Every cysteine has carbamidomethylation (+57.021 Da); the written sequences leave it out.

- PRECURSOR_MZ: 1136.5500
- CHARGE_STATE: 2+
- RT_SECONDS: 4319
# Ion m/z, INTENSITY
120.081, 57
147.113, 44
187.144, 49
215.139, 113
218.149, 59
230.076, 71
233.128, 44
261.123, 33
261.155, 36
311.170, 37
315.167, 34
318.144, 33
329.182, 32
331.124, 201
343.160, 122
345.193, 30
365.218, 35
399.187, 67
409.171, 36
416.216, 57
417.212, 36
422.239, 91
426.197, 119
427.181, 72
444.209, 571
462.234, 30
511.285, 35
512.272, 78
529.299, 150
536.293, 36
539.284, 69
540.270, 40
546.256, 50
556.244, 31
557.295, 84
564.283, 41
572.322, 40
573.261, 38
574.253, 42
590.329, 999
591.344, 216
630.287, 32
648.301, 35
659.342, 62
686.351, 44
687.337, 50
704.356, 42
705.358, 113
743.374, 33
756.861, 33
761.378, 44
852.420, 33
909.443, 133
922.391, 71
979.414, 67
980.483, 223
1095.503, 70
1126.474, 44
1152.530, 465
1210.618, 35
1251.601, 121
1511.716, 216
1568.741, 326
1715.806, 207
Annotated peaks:
120.08 imm. F
147.11 y1
187.14 a2
215.14 b2
218.15 y2
230.08 int ND
233.13 int PY-CO
261.12 int PY
311.17 b3-H2O
318.14 int GPY
329.18 b3
331.12 int TND
343.16 int NDI
365.22 y3
416.22 a4
417.21 int GPYV
422.24 y4
426.20 b4-H2O
427.18 b4-NH3
444.21 b4
529.30 a5
539.28 b5-H2O
540.27 b5-NH3
557.30 b5
590.33 y6
686.35 b6-H2O
687.34 b6-NH3
704.36 b6
705.36 y7
743.37 b7-H2O
761.38 b7
852.42 y8
909.44 y9
980.48 y10
1095.50 y11
1152.53 y12
1251.60 y13
1511.72 y15
1568.74 y16
1715.81 y17
Interpretation: LTNDIFGPYVGDAGFDPAGFAK
Assignment confidence: 99%
Not ruled out: n/a
Modifications: none; Elemental formula: C106H150N24O32; Matched intensity: 81%; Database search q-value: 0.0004; Neutral mass: 2271.085 Da; Cleavage: one end was not made by the enzyme; Order not fixed by the main ion series: L1-T2, P8-Y9, P17-A18

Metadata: The peptides result from digestion with trypsin. Fragmentation method: HCD.